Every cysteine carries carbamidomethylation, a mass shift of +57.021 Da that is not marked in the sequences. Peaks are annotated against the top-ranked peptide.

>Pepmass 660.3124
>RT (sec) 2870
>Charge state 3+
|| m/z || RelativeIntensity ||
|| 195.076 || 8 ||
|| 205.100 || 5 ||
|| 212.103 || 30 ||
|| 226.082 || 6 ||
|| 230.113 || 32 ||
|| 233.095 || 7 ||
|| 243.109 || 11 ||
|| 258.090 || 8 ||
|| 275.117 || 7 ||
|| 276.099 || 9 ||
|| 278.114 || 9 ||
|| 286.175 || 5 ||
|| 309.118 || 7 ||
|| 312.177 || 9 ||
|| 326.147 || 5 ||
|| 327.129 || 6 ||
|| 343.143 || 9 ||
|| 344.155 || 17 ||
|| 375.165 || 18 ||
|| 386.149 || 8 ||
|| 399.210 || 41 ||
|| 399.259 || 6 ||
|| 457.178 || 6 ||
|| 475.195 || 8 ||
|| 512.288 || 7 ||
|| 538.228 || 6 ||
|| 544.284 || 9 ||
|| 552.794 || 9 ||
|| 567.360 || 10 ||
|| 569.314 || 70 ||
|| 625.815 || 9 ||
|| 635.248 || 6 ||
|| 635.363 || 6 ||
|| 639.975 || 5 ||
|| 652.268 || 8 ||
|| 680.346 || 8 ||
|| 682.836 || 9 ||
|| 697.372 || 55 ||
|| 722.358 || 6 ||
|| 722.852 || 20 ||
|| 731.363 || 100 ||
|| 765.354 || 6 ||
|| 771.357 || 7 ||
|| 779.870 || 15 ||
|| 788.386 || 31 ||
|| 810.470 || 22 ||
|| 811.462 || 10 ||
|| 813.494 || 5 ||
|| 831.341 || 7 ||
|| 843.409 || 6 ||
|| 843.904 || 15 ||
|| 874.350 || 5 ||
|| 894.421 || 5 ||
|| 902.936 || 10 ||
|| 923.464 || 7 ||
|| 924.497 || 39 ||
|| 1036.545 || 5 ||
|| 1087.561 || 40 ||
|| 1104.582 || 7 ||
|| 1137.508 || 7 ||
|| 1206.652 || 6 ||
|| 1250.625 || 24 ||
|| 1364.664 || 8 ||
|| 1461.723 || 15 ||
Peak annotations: 312.177 -> y2 +HR, 399.210 -> y3 +S, 512.288 -> y4 +I, 569.314 -> y5 +G, 697.372 -> y6 +Q, 924.497 -> y8 +NL, 1087.561 -> y9 +Y, 544.284 -> y9(2+), 1250.625 -> y10 +Y, 625.815 -> y10(2+), 1364.664 -> y11 +N, 682.836 -> y11(2+), 1461.723 -> y12 +P, 731.363 -> y12(2+), 788.386 -> y13(2+) +N, 902.936 -> y15(2+) +TQ, 276.099 -> b2 +[Carbamyl]-MT, 680.346 -> y6-NH3, 722.358 -> y12-H2O(2+), 722.852 -> y12-NH3(2+), 779.870 -> y13-NH3(2+), 843.409 -> y14-H2O(2+), 843.904 -> y14-NH3(2+), 894.421 -> y15-NH3(2+), 258.090 -> b2-H2O, 386.149 -> b3-H2O, 874.350 -> b7-H2O, 212.103 -> int NP, 230.113 -> int TQ, 243.109 -> int QN, 278.114 -> int NY, 326.147 -> int NPN, 344.155 -> int TQN, 375.165 -> int PNY, 538.228 -> int PNYY, 652.268 -> int PNYYN, 765.354 -> int PNYYNL
Best candidate: [Carbamyl]-MTQNPNYYNLQGISHR - confident
Modifications: carbamylation on the N-terminus
Formula: C84H127N27O27S
Theoretical neutral mass: 1977.9115 Da
Mass error: +1.9 ppm
Bonds covered: 13 of 15
Organism: Homo sapiens
Observed mass: 1977.915 Da

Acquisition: Material from Homo sapiens was analysed. Recorded for this sample: strain: BT-474; material: cultured breast cancer cells; extract: full proteome, hydrophilic strong anion exchange fractionation; fraction: 3. Digestion: trypsin. How were the ions fragmented? By HCD.